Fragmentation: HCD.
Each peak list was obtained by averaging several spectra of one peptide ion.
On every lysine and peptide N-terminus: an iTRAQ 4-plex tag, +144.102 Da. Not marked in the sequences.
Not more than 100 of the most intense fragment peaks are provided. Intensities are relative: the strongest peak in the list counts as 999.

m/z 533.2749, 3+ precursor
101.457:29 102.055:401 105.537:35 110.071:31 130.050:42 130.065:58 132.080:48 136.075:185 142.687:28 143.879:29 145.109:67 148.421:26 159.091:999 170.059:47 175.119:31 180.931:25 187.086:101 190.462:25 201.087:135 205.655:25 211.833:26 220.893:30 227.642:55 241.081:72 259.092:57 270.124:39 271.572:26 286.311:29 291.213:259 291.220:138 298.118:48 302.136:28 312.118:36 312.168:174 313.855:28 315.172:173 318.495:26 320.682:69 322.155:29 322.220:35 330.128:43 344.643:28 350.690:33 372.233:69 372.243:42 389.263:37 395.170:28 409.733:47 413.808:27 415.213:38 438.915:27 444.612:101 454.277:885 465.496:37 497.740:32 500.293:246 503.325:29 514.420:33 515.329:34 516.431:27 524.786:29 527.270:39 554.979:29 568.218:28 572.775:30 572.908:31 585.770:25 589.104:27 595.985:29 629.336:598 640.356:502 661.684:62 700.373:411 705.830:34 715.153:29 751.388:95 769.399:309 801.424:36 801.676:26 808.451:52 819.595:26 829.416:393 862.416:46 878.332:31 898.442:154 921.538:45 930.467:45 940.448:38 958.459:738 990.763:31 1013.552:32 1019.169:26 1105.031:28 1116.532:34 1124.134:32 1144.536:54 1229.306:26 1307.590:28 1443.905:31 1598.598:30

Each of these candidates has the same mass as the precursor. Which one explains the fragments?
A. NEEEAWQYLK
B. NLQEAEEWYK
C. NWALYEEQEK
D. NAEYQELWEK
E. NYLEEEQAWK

Answer: B

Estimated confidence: firm
Identified fragments:
| m/z | ion |
|---|---|
| 102.055 | immonium E |
| 136.075 | immonium Y |
| 145.109 | intact tag |
| 159.091 | immonium W |
| 201.087 | int. EA |
| 227.642 | y2^2 |
| 241.081 | int. EE-H2O |
| 259.092 | int. EE |
| 291.213 | y1 |
| 312.118 | int. EAE-H2O |
| 312.168 | y3-NH3^2 |
| 320.682 | y3^2 |
| 330.128 | int. EAE |
| 372.233 | b2 |
| 454.277 | y2 |
| 500.293 | b3 |
| 527.270 | prec-H2O^3 |
| 629.336 | b4 |
| 640.356 | y3 |
| 700.373 | b5 |
| 751.388 | y4-H2O |
| 769.399 | y4 |
| 801.424 | a6 |
| 829.416 | b6 |
| 898.442 | y5 |
| 930.467 | a7 |
| 940.448 | b7-H2O |
| 958.459 | b7 |
| 1116.532 | a8 |
| 1144.536 | b8 |
| 1307.590 | b9 |